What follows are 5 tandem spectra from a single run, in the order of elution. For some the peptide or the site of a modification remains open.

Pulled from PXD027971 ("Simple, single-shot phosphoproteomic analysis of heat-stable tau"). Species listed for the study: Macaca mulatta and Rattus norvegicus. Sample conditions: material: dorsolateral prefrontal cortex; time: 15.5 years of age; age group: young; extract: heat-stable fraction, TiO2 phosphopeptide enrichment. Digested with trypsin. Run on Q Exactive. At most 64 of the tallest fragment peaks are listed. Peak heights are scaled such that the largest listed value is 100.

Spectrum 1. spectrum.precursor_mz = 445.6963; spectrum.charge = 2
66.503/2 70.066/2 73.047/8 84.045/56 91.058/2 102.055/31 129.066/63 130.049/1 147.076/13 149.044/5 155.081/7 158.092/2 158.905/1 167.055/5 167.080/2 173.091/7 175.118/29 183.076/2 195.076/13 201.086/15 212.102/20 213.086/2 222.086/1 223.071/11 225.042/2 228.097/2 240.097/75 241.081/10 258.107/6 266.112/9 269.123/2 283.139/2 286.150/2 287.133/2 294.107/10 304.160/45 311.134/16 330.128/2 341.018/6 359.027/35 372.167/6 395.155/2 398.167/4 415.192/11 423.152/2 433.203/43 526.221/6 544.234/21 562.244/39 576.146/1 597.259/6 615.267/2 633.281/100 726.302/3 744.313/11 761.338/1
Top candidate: EQAEEER (high, 99%)
Chemical formula: C34H55N11O17
Cleavages seen: 6 of 6
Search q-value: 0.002
Species: Macaca mulatta
Peak identities:
  84.045 Imm-E-H2O
  102.055 a1
  158.092 y1-NH3
  173.091 internal AE-CO
  175.118 y1
  183.076 internal AE-H2O
  201.086 internal AE
  240.097 b2-H2O
  241.081 b2-NH3
  258.107 b2
  286.150 y2-H2O
  287.133 y2-NH3
  304.160 y2
  311.134 b3-H2O
  330.128 internal AEE
  372.167 y6-H2O^2+
  415.192 y3-H2O
  433.203 y3
  544.234 y4-H2O
  562.244 y4
  615.267 y5-H2O
  633.281 y5
  744.313 y6-NH3
  761.338 y6

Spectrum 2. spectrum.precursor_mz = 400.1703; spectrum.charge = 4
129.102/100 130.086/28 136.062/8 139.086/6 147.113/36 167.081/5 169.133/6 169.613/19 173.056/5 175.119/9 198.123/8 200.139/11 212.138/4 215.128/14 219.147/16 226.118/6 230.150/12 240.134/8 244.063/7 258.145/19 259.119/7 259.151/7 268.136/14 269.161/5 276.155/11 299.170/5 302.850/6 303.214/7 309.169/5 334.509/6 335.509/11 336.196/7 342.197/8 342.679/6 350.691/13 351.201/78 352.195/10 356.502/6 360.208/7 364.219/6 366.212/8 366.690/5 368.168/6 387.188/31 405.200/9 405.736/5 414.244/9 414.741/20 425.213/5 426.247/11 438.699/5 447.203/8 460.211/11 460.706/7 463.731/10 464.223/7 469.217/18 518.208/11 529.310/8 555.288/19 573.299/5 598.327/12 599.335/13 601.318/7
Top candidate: not identified

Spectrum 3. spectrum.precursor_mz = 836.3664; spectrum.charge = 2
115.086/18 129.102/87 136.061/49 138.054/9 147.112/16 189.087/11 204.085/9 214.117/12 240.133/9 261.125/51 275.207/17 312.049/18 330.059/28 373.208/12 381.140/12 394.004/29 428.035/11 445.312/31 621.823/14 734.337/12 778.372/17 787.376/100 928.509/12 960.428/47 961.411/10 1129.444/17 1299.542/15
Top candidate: no confident match

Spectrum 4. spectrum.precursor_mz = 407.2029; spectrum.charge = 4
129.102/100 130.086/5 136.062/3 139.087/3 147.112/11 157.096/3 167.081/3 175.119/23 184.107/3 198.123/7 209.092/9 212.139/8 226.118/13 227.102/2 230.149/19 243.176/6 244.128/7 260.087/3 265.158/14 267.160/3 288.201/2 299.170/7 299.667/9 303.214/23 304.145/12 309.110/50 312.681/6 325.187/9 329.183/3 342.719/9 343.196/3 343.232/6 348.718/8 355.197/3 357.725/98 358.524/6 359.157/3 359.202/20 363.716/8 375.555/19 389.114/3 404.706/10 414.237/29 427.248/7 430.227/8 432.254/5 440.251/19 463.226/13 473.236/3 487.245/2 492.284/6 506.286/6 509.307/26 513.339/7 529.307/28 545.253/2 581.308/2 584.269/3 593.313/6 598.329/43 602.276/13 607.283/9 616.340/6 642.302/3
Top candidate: none found

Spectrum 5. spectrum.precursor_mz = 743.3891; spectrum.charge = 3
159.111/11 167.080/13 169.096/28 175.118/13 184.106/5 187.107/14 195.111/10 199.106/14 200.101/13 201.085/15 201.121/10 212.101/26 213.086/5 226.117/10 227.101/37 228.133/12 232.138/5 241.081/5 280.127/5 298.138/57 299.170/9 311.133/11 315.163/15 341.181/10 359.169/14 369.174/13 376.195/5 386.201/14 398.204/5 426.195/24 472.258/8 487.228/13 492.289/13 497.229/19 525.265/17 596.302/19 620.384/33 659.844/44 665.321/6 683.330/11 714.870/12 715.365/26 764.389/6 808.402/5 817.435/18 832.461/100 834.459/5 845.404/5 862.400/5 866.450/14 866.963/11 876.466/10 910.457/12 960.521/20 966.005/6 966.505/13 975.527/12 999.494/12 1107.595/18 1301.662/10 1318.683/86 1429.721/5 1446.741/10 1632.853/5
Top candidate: not identified